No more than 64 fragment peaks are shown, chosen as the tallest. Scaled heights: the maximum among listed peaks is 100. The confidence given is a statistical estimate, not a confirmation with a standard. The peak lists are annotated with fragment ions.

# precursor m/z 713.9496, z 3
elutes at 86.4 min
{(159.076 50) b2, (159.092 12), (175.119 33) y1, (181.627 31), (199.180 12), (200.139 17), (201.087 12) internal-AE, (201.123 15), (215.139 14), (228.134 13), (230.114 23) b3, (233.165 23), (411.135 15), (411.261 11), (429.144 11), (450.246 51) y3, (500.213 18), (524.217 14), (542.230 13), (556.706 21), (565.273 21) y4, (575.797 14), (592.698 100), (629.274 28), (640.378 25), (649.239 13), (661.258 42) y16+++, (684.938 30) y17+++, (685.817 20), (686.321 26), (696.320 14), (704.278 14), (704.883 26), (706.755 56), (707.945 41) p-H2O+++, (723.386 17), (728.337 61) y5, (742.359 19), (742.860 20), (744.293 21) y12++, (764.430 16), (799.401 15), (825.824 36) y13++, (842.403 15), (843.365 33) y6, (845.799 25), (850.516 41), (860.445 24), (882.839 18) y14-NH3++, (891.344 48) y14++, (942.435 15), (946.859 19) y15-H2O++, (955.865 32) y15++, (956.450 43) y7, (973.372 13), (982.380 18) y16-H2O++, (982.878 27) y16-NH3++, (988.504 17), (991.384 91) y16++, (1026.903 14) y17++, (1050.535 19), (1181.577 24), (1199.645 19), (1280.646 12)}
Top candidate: SAAEMYGSSFDLDYDFQR plus a calcium ion in place of two protons (+37.947 Da), site not determined
Match confidence: 90%
From protein: Heterogeneous nuclear ribonucleoprotein C-like 1-like isoform 1 (Hnrnpc, A0A061INC7) | Residues: 100-117 | Taxon: Cricetulus griseus | Neutral mass: 2138.827 Da

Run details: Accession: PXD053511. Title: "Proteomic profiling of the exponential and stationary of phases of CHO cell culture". The sample was sourced from Cricetulus griseus. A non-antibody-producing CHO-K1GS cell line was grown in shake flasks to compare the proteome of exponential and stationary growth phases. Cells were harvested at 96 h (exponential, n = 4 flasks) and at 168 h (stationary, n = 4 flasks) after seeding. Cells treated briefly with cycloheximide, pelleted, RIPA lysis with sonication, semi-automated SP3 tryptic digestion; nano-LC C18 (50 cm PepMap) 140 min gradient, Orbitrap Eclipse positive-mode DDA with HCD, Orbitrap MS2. The sample: strain: CHO-K1GS (non-antibody producing); material: cell pellet; medium: CD FortiCHO with 4 mM L-glutamine; treatment: cycloheximide before harvest; dose: 100 µg/ml for 5 min; time: 96 h (exponential phase). Proteolysis: trypsin. The mass spectrometer used was Orbitrap Eclipse, with HCD as the fragmentation method.